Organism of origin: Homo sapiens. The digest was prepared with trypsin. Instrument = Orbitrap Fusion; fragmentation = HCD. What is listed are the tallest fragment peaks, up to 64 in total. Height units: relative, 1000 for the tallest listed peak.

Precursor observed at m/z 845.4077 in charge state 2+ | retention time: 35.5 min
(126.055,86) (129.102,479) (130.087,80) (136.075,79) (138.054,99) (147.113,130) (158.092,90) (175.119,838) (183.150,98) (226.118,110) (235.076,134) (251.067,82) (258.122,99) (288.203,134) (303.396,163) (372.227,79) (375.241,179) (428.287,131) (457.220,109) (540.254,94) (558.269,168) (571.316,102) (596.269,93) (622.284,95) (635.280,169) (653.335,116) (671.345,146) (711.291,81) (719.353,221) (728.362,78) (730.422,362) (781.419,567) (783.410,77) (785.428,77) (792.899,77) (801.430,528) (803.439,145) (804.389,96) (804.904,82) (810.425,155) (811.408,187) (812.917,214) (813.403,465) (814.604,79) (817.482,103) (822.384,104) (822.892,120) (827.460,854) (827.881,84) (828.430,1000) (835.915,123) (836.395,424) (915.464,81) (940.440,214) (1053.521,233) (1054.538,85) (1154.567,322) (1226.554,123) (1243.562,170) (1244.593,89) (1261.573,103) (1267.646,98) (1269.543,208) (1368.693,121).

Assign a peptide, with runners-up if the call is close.
M(+15.99)SSTLTLTKDEYER
Match probability: 99%
Runners-up: none

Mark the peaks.
imm(Y)	136.075
y1-NH3	158.092
y1	175.119
b2	235.076
y4	596.269
y5	711.291
y12-H2O++	719.353
y12++	728.362
prec-CH4SO++	813.403
prec-H2O++	836.395
y7	940.440
y8	1053.521
y9	1154.567
y10	1267.646
y11	1368.693

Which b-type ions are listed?
b2.